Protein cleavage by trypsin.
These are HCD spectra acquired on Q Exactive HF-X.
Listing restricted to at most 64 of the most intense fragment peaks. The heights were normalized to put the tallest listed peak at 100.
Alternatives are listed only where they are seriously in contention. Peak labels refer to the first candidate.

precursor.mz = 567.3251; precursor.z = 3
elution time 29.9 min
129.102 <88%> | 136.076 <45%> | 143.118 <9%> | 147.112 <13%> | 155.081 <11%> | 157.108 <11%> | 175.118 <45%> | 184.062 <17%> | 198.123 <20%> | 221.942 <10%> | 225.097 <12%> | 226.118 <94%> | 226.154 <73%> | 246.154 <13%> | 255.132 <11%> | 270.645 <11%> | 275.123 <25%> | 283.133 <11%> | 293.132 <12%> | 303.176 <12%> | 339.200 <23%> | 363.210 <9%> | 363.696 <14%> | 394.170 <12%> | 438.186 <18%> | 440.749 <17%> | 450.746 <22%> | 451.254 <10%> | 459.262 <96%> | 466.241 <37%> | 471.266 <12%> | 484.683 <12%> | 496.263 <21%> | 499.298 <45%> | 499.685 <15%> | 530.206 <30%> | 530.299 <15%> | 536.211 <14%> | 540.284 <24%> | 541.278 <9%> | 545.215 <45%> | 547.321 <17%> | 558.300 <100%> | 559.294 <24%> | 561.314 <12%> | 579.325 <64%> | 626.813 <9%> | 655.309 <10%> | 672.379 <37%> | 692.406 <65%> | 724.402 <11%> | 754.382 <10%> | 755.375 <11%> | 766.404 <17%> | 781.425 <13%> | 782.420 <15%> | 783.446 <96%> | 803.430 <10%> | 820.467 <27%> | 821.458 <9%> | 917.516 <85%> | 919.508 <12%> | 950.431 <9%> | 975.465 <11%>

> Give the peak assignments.
558.300 [b5+] | 783.446 [b7+] | 459.262 [y8++] | 226.118 [PQ internal] | 917.516 [y8+] | 226.154 [PK internal] | 692.406 [y6+] | 579.325 [y5+] | 175.118 [y1+] | 136.076 [Imm-Y] | 466.241 [y4+] | 820.467 [y7+] | 540.284 [b5-H2O+] | 339.200 [PQI internal] | 450.746 [y8-NH3++] | 496.263 [b9-NH3++] | 198.123 [PQ-CO internal] | 440.749 [b8++] | 530.299 [a5+] | 246.154 [y2+] | 303.176 [y3+] | 471.266 [b4+] | 561.314 [precursor-H2O+++] | 270.645 [b5-H2O++] | 157.108 [y1-H2O+] | 803.430 [y7-NH3+] | 541.278 [b5-NH3+]

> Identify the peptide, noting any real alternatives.
RQVSSPKPQIIYGAR, probability 0.99

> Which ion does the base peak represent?
The peak at m/z 558.300 is assigned to b5+, which represents the first 5 residues (RQVSS), charge 1+.